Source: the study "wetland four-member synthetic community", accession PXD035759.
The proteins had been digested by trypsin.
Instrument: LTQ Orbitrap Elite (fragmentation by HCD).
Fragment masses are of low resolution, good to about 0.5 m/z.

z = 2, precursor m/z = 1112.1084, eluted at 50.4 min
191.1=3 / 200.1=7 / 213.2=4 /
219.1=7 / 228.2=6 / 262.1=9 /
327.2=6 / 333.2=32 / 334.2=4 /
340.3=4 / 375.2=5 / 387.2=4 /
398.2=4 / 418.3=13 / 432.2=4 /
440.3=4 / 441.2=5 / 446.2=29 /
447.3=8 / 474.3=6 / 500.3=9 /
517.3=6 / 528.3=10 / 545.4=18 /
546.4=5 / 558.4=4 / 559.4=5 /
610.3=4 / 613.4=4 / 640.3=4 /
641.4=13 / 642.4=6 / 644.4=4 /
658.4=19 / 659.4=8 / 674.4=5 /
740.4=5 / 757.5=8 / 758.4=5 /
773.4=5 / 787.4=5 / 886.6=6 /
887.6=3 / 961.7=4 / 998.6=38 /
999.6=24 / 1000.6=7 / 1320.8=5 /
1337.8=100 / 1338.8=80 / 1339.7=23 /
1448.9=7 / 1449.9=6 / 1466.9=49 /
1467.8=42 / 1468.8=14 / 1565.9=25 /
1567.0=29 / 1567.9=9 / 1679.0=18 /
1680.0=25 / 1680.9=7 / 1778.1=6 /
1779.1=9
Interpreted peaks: 191.1 is a2, 219.1 is b2, 333.2 is b3, 387.2 is y3, 418.3 is a4, 446.2 is b4, 447.3 is b4 isotope, 517.3 is a5, 528.3 is b5-17, 545.4 is b5, 546.4 is b5 isotope, 558.4 is y5, 640.3 is b6-18, 641.4 is b6-17 or y6-18, 658.4 is b6, 659.4 is y6, 740.4 is b7-17, 757.5 is b7, 758.4 is b7 isotope, 773.4 is y7, 886.6 is b8, 887.6 is b8 isotope, 998.6 is y9, 999.6 is y9 isotope, 1320.8 is y12-17, 1337.8 is y12, 1338.8 is y12 isotope, 1448.9 is y13-18, 1466.9 is y13, 1467.8 is y13 isotope, 1565.9 is y14, 1567.0 is y14 isotope, 1679.0 is y15, 1778.1 is y16
Peptide call: AFNIVLVEPEIPQNTGNIVR
Match confidence: 99%
Next best: none
Formula: C100H163N27O30
Theoretical neutral mass: 2222.2059 Da
Share of listed intensity explained: 75%
Cleavages seen: 12 of 19
From protein: Putative tRNA (cytidine(34)-2'-O)-methyltransferase (Ccel_2278, B8I4W1)
Location: 2-21
Measured neutral mass: 2222.202 Da
Order not fixed by the main ion series: A1-F2, P9-I11, P12-Q13, G16-N17, I18-R20